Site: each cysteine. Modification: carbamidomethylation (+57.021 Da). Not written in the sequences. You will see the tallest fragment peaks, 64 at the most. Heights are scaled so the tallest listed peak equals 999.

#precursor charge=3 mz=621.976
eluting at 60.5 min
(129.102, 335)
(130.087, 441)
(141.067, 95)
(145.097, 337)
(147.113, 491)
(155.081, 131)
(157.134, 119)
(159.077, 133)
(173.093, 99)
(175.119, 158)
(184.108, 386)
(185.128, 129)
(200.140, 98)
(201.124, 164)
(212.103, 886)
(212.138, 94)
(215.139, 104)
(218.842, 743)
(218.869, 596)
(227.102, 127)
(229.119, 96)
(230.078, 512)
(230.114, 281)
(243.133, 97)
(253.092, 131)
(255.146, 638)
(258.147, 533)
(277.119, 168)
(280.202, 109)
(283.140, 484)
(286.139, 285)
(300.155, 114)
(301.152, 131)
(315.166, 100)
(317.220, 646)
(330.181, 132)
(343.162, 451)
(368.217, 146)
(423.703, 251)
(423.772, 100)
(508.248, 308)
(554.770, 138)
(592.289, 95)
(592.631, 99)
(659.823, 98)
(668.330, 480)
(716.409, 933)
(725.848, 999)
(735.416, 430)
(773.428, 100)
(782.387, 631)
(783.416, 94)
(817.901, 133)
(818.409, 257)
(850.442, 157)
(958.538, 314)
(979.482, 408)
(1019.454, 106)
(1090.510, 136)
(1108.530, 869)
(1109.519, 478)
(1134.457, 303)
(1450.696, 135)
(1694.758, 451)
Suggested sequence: AGTAIDNIEEDFRN(deam)GLK
Match probability: 98%
Close rivals: none in contention
Formula: C79H126N22O30 | Monoisotopic mass: 1862.9010 Da | Share of listed intensity explained: 60% | Backbone bonds with an ion: 10 of 16 | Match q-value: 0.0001 | Taxon: Drosophila melanogaster | Order not shown by the fragments: A1-T3, N7-I8, F12-N14, G15-L16
What each peak is: 129.102 y1-H2O+, 130.087 y1-NH3+, 141.067 int(GT-H2O), 145.097 int(TA-CO), 147.113 y1+, 155.081 int(TA-H2O), 157.134 int(AI-CO), 159.077 int(GT), 173.093 int(TA), 185.128 int(AI), 201.124 int(ID-CO), 212.103 b3-H2O+, 215.139 int(IE-CO), 229.119 int(ID), 230.078 int(DN), 230.114 b3+, 243.133 int(IE), 283.140 b4-H2O+, 286.139 int(N(deam)GL), 300.155 int(AID), 301.152 b4+, 317.220 y3+, 343.162 int(IDN), 368.217 y6++, 554.770 y9++, 659.823 y11-NH3++, 668.330 y11++, 725.848 y12++, 735.416 y6+, 782.387 y13++, 817.901 y14++, 818.409 y14++ isotope, 850.442 y7+, 979.482 y8+, 1090.510 y9-H2O+, 1108.530 y9+, 1450.696 y12+

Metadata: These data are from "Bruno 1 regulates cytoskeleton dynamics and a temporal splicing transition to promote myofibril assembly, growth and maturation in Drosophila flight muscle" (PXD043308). Material from Drosophila melanogaster was analysed. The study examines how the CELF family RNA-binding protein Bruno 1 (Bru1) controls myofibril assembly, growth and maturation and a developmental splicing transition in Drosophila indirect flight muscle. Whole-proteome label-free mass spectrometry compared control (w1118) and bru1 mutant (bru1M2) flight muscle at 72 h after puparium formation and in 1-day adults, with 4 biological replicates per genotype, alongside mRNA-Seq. Recorded for this sample: material: flight muscle. Enzymatic digestion was performed using trypsin. Fragmentation was carried out by HCD, with Q Exactive HF as the instrument.